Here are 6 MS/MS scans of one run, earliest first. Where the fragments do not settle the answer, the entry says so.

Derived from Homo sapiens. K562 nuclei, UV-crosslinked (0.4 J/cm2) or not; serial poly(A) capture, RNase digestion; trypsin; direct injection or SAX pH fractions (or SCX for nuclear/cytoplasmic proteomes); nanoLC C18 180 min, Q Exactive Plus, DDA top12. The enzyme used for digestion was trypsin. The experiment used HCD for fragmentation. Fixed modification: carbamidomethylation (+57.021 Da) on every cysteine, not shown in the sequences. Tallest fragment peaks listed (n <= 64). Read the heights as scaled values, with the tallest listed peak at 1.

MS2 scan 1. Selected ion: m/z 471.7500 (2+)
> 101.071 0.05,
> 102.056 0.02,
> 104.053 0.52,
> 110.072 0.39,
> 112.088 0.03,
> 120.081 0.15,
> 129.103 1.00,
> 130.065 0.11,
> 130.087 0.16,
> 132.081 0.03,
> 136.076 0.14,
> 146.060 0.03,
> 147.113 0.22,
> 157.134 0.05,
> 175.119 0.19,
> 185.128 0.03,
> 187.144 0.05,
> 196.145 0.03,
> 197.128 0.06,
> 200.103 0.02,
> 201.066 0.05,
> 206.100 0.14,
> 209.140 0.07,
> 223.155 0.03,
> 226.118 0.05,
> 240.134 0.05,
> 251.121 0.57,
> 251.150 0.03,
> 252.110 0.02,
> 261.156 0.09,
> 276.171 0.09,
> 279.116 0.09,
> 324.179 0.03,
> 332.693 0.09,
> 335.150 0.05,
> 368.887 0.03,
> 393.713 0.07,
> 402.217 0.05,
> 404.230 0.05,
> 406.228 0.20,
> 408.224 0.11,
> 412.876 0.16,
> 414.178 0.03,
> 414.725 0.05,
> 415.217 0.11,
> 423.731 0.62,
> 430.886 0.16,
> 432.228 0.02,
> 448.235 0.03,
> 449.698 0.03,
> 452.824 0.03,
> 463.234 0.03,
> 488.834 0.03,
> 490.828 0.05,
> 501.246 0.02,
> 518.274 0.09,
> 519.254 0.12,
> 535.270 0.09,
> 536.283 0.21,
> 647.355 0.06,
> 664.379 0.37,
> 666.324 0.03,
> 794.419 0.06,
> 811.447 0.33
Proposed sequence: MFKQFNK (high)
Formula: C44H67N11O10S
Bond coverage: 6 of 6
Taxon: Homo sapiens
Peak annotations: 129.10 = y1-H2O, 251.12 = a2, 104.05 = imm(M), 664.38 = y5, 811.45 = y6, 147.11 = y1, 536.28 = y4, 406.23 = y6²⁺, 130.09 = y1-NH3, 120.08 = imm(F), 519.25 = y4-NH3, 408.22 = y3, 261.16 = y2, 276.17 = internal FK, 518.27 = y4-H2O, 332.69 = y5²⁺, 535.27 = b4, 279.12 = b2, 794.42 = y6-NH3, 647.36 = y5-NH3, 101.07 = imm(Q), 404.23 = internal FKQ, 324.18 = y5-NH3²⁺, 463.23 = precursor-NH3²⁺

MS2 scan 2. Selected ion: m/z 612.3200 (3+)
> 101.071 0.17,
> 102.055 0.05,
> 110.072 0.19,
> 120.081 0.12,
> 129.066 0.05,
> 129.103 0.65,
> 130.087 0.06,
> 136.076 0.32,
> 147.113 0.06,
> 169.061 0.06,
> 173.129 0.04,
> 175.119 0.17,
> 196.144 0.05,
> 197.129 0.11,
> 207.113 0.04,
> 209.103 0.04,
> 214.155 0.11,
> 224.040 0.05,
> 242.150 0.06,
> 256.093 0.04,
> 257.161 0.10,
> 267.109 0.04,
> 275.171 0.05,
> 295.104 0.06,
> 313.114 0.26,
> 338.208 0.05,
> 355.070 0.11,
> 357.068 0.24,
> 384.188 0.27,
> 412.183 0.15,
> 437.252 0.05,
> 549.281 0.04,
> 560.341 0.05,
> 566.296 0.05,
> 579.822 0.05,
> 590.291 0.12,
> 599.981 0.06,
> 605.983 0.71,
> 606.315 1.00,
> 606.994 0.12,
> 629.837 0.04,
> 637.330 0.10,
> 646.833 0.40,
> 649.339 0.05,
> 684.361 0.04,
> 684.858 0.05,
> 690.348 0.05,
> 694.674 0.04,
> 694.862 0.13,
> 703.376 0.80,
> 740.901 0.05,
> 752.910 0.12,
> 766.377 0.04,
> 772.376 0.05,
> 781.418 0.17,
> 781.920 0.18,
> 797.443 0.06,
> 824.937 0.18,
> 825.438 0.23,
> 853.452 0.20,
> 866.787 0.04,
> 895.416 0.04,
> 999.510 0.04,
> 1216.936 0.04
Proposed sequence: QGSGVILRQEEAEYVR picked at isotope +1 (high); Q[+0.9840]GSGVILRQEEAEYVR (very low)
Formula: C78H128N24O27
Bond coverage: 13 of 15
Taxon: Homo sapiens
Peak annotations (best match): 606.32 = precursor-NH3³⁺, 703.38 = y11²⁺, 605.98 = precursor-H2O³⁺, 646.83 = y10²⁺, 136.08 = imm(Y), 313.11 = b4-NH3, 825.44 = y14²⁺ 13C, 853.45 = y15²⁺, 781.92 = y13²⁺ 13C, 824.94 = y14²⁺, 101.07 = a1, 175.12 = y1, 781.42 = y13²⁺, 412.18 = b5-NH3, 694.86 = y11-NH3²⁺, 752.91 = y12²⁺, 590.29 = y9²⁺, 637.33 = y5, 257.16 = y2-NH3, 169.06 = b2-NH3, 690.35 = b13-H2O²⁺, 102.06 = imm(E), 437.25 = y3, 772.38 = b14-NH3²⁺, 566.30 = y4, 895.42 = y7, 766.38 = y6, 256.09 = b3-NH3

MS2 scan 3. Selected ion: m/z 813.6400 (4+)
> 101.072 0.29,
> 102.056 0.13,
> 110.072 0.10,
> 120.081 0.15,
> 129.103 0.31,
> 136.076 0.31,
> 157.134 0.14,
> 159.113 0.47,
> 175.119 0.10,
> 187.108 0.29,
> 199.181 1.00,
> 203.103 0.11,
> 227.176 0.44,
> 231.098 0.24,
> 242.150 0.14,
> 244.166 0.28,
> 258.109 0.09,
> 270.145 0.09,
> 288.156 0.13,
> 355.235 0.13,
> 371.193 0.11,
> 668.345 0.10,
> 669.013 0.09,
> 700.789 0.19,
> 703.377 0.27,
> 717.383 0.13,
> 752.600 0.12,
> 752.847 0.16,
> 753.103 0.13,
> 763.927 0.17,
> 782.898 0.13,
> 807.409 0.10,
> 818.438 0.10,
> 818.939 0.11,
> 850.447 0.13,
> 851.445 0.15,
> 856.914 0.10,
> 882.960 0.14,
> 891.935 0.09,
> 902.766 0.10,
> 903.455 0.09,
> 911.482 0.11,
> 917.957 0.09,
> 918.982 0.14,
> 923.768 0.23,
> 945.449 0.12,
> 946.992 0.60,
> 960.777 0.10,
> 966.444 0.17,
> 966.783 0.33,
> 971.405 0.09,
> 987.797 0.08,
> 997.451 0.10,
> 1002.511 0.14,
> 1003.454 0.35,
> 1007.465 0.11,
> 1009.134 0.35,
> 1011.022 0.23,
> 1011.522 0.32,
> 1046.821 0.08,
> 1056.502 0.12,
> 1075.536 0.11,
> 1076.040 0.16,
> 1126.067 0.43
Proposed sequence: ILQEYVEHQVDDAM[+15.9949]MANAAQKFPFNTPK (moderate); ILQEYVEHQVDDAMM[+15.9949]ANAAQKFPFNTPK (very low)
Taxon: Homo sapiens
Peak annotations (best match): 199.18 = a2, 227.18 = b2, 1009.13 = y26³⁺, 966.78 = y25³⁺ 13C, 129.10 = y1-H2O, 136.08 = imm(Y), 101.07 = imm(Q), 244.17 = y2, 703.38 = y6, 966.44 = y25³⁺, 120.08 = imm(F), 717.38 = y13²⁺, 102.06 = imm(E), 782.90 = y14²⁺, 850.45 = y7, 355.24 = b3, 1056.50 = y19²⁺, 371.19 = internal LQE, 110.07 = imm(H), 891.94 = y16²⁺, 1046.82 = y27³⁺

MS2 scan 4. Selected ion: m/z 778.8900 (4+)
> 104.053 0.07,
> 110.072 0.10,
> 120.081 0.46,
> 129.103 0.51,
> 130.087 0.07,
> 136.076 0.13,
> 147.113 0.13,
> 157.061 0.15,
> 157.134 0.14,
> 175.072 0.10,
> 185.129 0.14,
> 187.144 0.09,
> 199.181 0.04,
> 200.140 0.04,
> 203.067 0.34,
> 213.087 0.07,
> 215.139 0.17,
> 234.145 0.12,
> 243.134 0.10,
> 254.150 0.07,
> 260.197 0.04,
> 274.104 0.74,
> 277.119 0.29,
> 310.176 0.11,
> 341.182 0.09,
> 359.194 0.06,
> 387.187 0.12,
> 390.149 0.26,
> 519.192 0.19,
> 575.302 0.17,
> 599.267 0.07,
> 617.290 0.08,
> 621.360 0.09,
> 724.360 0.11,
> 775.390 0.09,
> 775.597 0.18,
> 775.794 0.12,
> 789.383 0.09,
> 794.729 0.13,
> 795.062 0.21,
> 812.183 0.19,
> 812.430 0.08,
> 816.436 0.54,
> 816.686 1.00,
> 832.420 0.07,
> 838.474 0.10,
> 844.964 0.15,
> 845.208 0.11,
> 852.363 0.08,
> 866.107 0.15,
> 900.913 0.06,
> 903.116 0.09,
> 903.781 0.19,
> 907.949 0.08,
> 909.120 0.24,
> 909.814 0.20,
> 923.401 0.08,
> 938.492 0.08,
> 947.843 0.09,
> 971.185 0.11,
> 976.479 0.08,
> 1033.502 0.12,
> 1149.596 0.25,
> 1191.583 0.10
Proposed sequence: SDALETLGFLNHYQMKNPNGPYPYTLK picked at isotope +1 (low); SDALETLGFLNHYQMKN[+0.9840]PNGPYPYTLK (very low); SDALETLGFLNHYQ[+0.9840]MKNPNGPYPYTLK (very low)
Taxon: Homo sapiens
Peak annotations (best match): 274.10 = b3, 129.10 = y1-H2O, 120.08 = imm(F), 203.07 = b2, 1149.60 = y10, 909.12 = y23³⁺, 795.06 = y20³⁺ 13C, 575.30 = y10²⁺, 866.11 = y22³⁺, 136.08 = imm(Y), 794.73 = y20³⁺, 147.11 = y1, 387.19 = b4, 175.07 = a2, 110.07 = imm(H), 1191.58 = y20²⁺, 621.36 = y5, 938.49 = y8, 104.05 = imm(M), 832.42 = y21³⁺, 599.27 = b6-H2O, 130.09 = y1-NH3, 359.19 = a4, 260.20 = y2

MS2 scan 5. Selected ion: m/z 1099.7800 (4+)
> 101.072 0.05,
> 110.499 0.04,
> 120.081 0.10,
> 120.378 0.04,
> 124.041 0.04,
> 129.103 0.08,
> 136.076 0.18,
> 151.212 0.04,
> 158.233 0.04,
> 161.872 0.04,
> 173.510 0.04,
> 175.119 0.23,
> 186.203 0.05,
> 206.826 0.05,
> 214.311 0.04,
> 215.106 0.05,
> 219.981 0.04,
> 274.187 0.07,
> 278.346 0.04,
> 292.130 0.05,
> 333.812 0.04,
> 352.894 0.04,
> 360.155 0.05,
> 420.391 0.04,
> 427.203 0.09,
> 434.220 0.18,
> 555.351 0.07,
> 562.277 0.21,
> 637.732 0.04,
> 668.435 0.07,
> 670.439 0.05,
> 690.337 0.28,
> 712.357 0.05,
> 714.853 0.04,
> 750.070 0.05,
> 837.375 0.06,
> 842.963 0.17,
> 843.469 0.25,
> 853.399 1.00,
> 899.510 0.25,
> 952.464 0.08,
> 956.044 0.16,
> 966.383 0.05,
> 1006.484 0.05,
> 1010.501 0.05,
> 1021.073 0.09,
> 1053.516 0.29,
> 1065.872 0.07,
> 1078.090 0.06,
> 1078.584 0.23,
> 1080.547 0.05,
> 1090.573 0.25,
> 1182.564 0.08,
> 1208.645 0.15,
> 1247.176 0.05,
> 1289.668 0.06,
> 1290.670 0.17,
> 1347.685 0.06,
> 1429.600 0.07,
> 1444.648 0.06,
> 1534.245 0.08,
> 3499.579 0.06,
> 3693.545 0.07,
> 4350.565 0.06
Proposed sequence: AKIELLGSYDPQKQLIIEDPYYGN[+0.9840]DSDFETVYQQCVR (high)
Formula: C196H295N47O66S
Bond coverage: 19 of 36
Taxon: Homo sapiens
Peak annotations: 853.40 = y6, 1053.52 = y8, 690.34 = y5, 1090.57 = b10, 899.51 = b16²⁺, 843.47 = b15²⁺ 13C, 175.12 = y1, 562.28 = y4, 434.22 = y3, 136.08 = imm(Y), 842.96 = b15²⁺, 956.04 = b17²⁺, 120.08 = imm(F), 427.20 = y6²⁺, 1534.25 = b27²⁺, 952.46 = y7, 1182.56 = y9, 555.35 = b5, 668.44 = b6, 274.19 = y2, 1289.67 = b22²⁺, 1444.65 = y11, 1078.09 = b19²⁺, 101.07 = imm(Q), 292.13 = internal YQ

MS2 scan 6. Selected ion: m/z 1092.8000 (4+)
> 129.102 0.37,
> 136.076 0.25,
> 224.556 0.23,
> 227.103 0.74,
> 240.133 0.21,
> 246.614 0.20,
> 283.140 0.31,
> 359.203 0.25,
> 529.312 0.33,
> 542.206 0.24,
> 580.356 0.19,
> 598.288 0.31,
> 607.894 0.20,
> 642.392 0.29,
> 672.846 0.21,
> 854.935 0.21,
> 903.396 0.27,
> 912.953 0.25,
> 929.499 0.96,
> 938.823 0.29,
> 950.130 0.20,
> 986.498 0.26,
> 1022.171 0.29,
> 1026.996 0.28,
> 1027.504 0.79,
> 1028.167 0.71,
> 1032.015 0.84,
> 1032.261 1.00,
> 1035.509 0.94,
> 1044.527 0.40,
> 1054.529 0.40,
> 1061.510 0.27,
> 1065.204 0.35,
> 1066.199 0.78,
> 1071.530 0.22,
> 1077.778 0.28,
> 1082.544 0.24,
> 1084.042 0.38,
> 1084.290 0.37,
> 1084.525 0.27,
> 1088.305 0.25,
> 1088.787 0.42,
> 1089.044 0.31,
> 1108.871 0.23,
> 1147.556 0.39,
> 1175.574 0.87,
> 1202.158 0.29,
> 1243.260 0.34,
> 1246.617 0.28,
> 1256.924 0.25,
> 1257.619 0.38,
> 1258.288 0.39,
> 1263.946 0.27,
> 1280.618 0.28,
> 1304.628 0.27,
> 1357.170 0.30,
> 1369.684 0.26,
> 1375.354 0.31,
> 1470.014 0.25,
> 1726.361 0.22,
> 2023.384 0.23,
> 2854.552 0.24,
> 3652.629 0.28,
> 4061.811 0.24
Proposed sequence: [+42.0106]-TTPANAQNASKTWELSLYELHRTPQEAIMDGTEIAVSPR (high)
Formula: C189H299N53O64S
Bond coverage: 11 of 38
Taxon: Homo sapiens
Peak annotations: 929.50 = y9, 1175.57 = y11, 1027.50 = b27³⁺, 227.10 = b2-H2O, 1044.53 = y10, 1054.53 = y19²⁺, 1257.62 = y33³⁺, 1065.20 = b28³⁺, 529.31 = y5, 283.14 = internal PAN, 1375.35 = y37³⁺, 598.29 = b6, 1357.17 = y24²⁺, 642.39 = y6, 1280.62 = b34³⁺, 1088.31 = precursor-H2O⁴⁺, 136.08 = imm(Y), 359.20 = y3, 1108.87 = b29³⁺